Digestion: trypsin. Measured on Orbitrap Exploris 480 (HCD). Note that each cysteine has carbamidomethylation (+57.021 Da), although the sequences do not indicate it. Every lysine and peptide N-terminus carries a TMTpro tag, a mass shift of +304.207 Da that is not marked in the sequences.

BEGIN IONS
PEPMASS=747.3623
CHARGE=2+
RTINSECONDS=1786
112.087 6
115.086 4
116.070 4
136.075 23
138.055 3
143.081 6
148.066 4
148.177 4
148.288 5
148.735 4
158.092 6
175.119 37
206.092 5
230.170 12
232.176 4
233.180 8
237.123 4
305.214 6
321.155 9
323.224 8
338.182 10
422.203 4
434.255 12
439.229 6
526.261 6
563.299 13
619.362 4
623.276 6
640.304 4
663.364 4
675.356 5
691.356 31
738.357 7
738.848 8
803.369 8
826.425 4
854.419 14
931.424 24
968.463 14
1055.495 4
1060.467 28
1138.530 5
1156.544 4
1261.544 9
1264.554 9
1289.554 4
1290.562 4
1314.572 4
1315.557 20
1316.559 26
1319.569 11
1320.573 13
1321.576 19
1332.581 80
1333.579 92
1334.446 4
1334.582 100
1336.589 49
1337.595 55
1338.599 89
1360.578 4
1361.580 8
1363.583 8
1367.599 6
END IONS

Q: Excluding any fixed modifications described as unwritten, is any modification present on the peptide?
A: No, there is none to report.

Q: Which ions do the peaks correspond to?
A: y(1) +R 175.119; y(2) +Y 338.182; y(3) +T 439.229; y(4) +S 526.261; y(5) +N 640.304; y(6) +Y 803.369; y(7) +Q 931.424; y(8) +E 1060.467; b(1) +E 434.255; b(2) +E 563.299; b(3) +Q 691.356; b(4) +Y 854.419; b(5) +N 968.463; b(6) +S 1055.495; b(7) +T 1156.544; y(1)-17 158.092; y(2)-17 321.155; y(3)-17 422.203; y(5)-17 623.276; b(7)-18 1138.530; a(3) 663.364; a(4) 826.425; prec-18^2 738.357; prec-17^2 738.848; immonium R-17 112.087; immonium Y 136.075; tag ion 305.214

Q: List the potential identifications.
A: EEQYNSTYR
ID confidence: confident

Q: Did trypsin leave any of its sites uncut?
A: Count: 0.

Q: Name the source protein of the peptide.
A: Immunoglobulin gamma-1 heavy chain (P0DOX5), residues 295 to 303 (shared; other genes: 1).

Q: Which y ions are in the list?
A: y1, y2, y3, y4, y5, y6, y7 and y8.